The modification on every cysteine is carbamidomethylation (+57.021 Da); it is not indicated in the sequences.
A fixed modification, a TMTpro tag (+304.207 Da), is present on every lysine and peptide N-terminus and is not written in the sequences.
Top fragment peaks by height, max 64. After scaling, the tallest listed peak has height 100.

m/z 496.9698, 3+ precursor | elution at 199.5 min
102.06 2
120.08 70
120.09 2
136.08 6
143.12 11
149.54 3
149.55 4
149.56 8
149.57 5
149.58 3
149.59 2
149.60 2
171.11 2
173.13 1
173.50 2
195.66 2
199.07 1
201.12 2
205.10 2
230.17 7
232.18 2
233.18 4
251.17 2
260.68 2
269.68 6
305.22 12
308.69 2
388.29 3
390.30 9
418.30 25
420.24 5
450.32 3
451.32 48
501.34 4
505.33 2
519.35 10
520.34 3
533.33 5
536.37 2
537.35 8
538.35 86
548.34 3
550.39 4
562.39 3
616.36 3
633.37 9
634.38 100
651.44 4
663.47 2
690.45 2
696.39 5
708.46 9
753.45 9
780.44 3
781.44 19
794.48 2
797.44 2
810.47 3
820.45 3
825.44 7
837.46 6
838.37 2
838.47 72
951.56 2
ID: LTDFGLSK (prob. 0.65); else ITDFGLSK (prob. 0.35)
Leucine and isoleucine cannot be told apart here.
Observed mass: 1487.888 Da
Labelled peaks for the first candidate: 120.08: F immonium, 143.12: int GL-CO, 171.11: int GL, 173.13: int LS-CO, 201.12: int LS, 205.10: int FG, 260.68: y2-H2O++, 269.68: y2++, 305.22: cleaved tag, 390.30: a1, 418.30: b1, 451.32: y1, 501.34: b2-H2O, 519.35: b2, 520.34: y2-H2O, 538.35: y2, 616.36: b3-H2O, 634.38: b3, 651.44: y3, 690.45: y4-H2O, 708.46: y4, 753.45: a4, 781.44: b4, 810.47: a5, 820.45: b5-H2O, 838.47: b5, 951.56: b6

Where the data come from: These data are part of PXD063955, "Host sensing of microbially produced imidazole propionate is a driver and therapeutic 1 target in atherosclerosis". The biological source of the sample is Mus musculus. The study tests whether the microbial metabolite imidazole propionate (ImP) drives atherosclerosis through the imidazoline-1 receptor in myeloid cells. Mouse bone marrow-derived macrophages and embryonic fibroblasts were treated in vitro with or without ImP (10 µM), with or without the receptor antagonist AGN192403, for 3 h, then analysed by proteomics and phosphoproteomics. The protease used was trypsin. Mass spectrometer: Orbitrap Fusion. Fragmentation method: HCD.